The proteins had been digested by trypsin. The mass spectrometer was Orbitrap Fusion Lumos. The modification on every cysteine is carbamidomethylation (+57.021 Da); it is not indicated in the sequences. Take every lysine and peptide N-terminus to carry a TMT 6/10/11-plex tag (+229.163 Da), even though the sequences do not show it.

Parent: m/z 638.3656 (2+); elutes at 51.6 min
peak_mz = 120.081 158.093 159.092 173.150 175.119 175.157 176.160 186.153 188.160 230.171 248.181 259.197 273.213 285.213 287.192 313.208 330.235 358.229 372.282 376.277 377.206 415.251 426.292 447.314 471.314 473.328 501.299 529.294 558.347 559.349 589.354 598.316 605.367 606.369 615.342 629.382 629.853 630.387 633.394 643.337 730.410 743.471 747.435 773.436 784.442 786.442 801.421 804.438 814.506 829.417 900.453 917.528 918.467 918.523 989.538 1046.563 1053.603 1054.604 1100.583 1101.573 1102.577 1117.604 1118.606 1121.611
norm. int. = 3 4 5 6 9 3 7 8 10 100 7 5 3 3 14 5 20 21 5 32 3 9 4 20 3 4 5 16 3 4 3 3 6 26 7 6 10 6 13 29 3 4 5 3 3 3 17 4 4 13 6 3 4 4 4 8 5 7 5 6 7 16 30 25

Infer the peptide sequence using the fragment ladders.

The 2+ precursor at m/z 638.3656 corresponds to a neutral mass of 1274.717 Da.

y series read C-terminus first; origin at water plus a proton (19.018):
y1 376.277: +357.259 = K(+229.16)
y2 447.314: +71.037 = A
y3 633.394: +186.080 = W
y4 747.435: +114.041 = N
y? 989.538: +242.103 = a gap (could be N + Q, in either order)
Gap between the last y ion and the whole peptide (MH+): 286.19 = G with the terminal +229.16

b ladder, read from the N-terminal end, beginning with a proton (1.007):
b1 287.192: +286.185 = G with the terminal +229.16
b2 358.229: +71.037 = A
b3 415.251: +57.022 = G
b4 529.294: +114.043 = N
b5 643.337: +114.043 = N
b6 829.417: +186.080 = W
b7 900.453: +71.036 = A
From the last b ion to the whole peptide (MH+, less water): 357.26 = K(+229.16)

The peptide comes out as GAGNNWAK, calculated mass 1274.714 Da.

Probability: 99%
Peak assignments:
  230.17 intact tag
  376.28 y1
  643.34 b5
  358.23 b2
  447.31 y2
  330.24 a2
  801.42 a6
  529.29 b4
  287.19 b1
  829.42 b6
  633.39 y3
  629.85 precursor-NH3++
  415.25 b3
  615.34 a5
  900.45 b7
  747.44 y4
  259.20 a1
  159.09 W immonium
  501.30 a4
  989.54 y7
  730.41 y4-NH3